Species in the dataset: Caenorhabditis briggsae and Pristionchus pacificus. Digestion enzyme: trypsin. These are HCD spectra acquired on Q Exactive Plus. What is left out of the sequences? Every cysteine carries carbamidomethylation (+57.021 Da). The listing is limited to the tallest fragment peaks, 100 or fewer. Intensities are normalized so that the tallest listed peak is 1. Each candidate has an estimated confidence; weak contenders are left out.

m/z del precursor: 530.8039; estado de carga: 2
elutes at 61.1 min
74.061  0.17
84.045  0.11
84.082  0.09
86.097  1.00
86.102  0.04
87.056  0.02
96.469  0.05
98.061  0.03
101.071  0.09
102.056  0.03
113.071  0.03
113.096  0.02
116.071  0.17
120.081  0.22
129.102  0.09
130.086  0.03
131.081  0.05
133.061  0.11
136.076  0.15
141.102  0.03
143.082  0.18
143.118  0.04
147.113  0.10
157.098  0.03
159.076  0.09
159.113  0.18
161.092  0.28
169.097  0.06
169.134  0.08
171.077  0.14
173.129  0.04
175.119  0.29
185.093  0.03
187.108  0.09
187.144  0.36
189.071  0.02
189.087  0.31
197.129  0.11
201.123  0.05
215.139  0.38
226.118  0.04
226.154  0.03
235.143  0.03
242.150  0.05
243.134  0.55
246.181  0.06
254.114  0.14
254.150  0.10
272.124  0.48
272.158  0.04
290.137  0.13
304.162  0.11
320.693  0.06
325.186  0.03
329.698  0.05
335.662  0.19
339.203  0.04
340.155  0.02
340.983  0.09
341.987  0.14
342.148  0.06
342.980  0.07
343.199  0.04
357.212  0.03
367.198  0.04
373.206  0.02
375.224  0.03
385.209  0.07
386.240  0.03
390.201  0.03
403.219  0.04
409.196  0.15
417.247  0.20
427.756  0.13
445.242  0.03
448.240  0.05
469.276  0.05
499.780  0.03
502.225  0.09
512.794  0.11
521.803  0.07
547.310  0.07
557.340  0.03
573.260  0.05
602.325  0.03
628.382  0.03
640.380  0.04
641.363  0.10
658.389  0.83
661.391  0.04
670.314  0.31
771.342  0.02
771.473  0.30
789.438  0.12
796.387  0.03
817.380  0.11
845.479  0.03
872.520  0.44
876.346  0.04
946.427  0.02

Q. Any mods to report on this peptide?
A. No, there is none to report.

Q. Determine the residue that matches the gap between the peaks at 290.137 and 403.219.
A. The residue matching the gap of 113.082 is leucine or isoleucine (L/I), residue mass 113.084.

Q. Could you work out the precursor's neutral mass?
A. Multiplying (m/z − 1.00728) by 2 gives a neutral mass of 1059.593 Da.

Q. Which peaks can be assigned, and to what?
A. 175.12 [y1], 304.16 [y2], 417.25 [y3], 658.39 [y5], 329.70 [y5^2+], 771.47 [y6], 386.24 [y6^2+], 872.52 [y7], 189.09 [b2], 290.14 [b3], 403.22 [b4], 640.38 [y5-18], 641.36 [y5-17], 320.69 [y5-18^2+], 427.76 [y7-18^2+], 171.08 [b2-18], 272.12 [b3-18], 385.21 [b4-18], 161.09 [a2], 375.22 [a4], 521.80 [precursor-18^2+], 187.14 [TI-28 internal], 197.13 [TI-18 internal], 215.14 [TI internal], 242.15 [IQ internal], 243.13 [IE internal], 325.19 [TIQ-18 internal], 343.20 [TIQ internal], 74.06 [T immonium], 84.05 [E-18 immonium], 86.10 [L/I immonium], 101.07 [Q immonium], 102.06 [E immonium]

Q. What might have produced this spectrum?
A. STTIQLIER (high)